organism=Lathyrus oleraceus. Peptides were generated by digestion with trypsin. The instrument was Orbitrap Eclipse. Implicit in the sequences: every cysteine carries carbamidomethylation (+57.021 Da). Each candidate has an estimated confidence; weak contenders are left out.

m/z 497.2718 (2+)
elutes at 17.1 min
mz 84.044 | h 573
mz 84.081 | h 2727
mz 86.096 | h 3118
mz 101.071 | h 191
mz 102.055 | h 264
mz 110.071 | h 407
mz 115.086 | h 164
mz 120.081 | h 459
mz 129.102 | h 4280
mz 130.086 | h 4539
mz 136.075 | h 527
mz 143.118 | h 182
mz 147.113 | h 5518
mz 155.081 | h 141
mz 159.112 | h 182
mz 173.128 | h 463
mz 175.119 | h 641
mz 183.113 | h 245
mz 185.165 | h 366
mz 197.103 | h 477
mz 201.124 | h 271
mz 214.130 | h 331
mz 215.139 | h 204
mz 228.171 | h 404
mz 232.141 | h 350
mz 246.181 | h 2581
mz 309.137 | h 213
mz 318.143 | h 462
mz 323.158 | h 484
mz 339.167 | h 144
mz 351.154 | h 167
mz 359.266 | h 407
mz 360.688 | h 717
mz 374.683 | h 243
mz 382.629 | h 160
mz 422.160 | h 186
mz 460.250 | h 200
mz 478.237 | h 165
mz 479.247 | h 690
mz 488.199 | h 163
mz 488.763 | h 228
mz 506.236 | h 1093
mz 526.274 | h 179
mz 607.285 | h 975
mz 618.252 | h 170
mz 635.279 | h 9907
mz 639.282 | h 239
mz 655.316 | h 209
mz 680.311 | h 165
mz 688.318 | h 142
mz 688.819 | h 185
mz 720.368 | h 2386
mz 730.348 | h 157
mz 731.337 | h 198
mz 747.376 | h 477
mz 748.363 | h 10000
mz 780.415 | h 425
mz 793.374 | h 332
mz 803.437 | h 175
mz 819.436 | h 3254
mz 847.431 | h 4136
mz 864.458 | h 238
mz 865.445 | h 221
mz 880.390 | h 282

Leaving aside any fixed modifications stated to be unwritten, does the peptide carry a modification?
None.

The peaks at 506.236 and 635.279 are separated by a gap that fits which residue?
A gap of 129.043 fits glutamate (E), residue mass 129.043.

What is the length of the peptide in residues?
8 residues.

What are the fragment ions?
b6 748.363, b5 635.279, y1 147.113, y1-NH3 130.086, y1-H2O 129.102, b7 847.431, a7 819.436, L/I immonium 86.096, K-NH3 immonium 84.081, y2 246.181, a6 720.368, b4 506.236, a5 607.285, E-H2O immonium 84.044, Y immonium 136.075, b2-NH3 197.103, b5 2+ 318.143, y6 780.415, y3 359.266, y2-H2O 228.171, b2 214.130, E immonium 102.055, b6 2+ 374.683, prec-NH3 2+ 488.763, b5-H2O 2+ 309.137, y7-NH3 2+ 460.250, b6-NH3 731.337, b5-NH3 618.252, b6-H2O 730.348

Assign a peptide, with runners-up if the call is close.
1. GRYEEIVK [confident, 99%]

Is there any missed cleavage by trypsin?
missed=1; after R2.

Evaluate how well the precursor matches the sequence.
Calc. m/z 497.2718, error 0.0 ppm.

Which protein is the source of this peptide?
Elongation factor 1-alpha (Q41011, Pisum sativum), residues 165 to 172 (other genes whose proteins hold it: 1).